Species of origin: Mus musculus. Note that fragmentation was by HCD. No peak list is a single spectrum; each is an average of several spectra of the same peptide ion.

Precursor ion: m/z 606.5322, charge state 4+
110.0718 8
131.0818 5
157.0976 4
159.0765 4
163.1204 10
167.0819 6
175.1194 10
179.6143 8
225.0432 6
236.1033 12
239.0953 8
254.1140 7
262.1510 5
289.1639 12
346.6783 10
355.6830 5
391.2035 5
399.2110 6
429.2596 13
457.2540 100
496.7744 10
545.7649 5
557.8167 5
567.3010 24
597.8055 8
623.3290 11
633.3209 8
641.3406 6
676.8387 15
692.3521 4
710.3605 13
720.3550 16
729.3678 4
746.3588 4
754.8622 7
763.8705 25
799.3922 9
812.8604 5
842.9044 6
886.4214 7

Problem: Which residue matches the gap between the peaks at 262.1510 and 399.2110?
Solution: A difference of 137.0600 is observed; it matches histidine (H), residue mass 137.0589.

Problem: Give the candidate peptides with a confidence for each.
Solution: [+144.1021]-GSPAPSSASSSASDLSRS[+79.9663]PAHSR 0.85 or [+144.1021]-GSPAPSSASSSASDLS[+79.9663]RSPAHSR 0.15

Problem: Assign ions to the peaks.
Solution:
175.1194,y1
262.1510,y2
399.2110,y3
567.3010,y5
545.7649,y9^2
812.8604,y15^2
289.1639,b2
457.2540,b4
641.3406,b6
496.7744,y9-98^2
597.8055,y11-98^2
633.3209,y12-98^2
676.8387,y13-98^2
720.3550,y14-98^2
763.8705,y15-98^2
842.9044,y17-98^2
623.3290,b6-18
710.3605,b7-18
429.2596,a4
131.0818,internal SA-28
159.0765,internal SA
110.0718,Imm-H